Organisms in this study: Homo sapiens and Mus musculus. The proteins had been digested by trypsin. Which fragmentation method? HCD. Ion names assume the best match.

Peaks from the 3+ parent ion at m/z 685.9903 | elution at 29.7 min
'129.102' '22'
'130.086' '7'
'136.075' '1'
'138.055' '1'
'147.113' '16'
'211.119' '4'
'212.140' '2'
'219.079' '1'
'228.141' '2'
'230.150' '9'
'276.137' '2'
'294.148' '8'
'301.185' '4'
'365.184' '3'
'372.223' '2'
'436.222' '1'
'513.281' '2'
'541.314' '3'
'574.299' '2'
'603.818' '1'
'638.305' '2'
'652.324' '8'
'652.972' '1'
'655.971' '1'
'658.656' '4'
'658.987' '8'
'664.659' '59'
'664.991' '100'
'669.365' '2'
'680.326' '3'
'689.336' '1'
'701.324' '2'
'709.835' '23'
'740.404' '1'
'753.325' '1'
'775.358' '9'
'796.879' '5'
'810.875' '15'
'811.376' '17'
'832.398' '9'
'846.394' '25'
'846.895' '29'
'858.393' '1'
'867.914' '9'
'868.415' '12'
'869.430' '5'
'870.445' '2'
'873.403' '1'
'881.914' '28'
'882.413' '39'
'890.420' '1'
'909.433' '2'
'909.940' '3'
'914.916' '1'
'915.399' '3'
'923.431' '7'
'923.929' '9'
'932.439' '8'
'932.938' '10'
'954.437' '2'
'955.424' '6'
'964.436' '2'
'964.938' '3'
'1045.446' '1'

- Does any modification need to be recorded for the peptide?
  Reportable modification: yes; oxidation on M17.

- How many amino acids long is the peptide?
  18 residues.

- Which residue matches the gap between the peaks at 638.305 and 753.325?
  The difference is 115.020, which corresponds to aspartate (D), residue mass 115.027.

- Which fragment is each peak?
  147.113 -> y1 | 294.148 -> y2 | 365.184 -> y3 | 436.222 -> y4 | 638.305 -> y6 | 753.325 -> y7 | 914.916 -> y16++ | 228.141 -> b2 | 541.314 -> b5 | 669.365 -> b6 | 740.404 -> b7 | 513.281 -> b9++ | 652.324 -> b11++ | 709.835 -> b12++ | 775.358 -> b13++ | 810.875 -> b14++ | 846.394 -> b15++ | 881.914 -> b16++ | 955.424 -> b17++ | 129.102 -> y1-H2O | 130.086 -> y1-NH3 | 230.150 -> y2-CH4SO | 276.137 -> y2-H2O | 301.185 -> y3-CH4SO | 372.223 -> y4-CH4SO | 574.299 -> y6-CH4SO | 211.119 -> b2-NH3 | 701.324 -> b12-NH3++ | 873.403 -> b16-NH3++ | 664.659 -> prec-CH4SO+++ | 680.326 -> prec-NH3+++ | 136.075 -> imm(Y) | 664.991 -> prec-CH4SO+++ M+1 | 811.376 -> b14++ M+1 | 846.895 -> b15++ M+1 | 882.413 -> b16++ M+1

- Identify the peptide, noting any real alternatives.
  ARLAEQAERYDDMAAAM(ox)K
Confidence: 99%

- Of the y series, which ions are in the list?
  y1, y2, y3, y4, y6, y7 and y16.

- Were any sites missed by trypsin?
  2, on the C-terminal side of R2 and R9.

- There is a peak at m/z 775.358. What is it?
  The peak at m/z 775.358 is assigned to b13++, which represents the first 13 residues (ARLAEQAERYDDM), charge 2+.

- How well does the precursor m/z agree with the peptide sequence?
  Expected m/z 685.9911; deviation -1.1 ppm.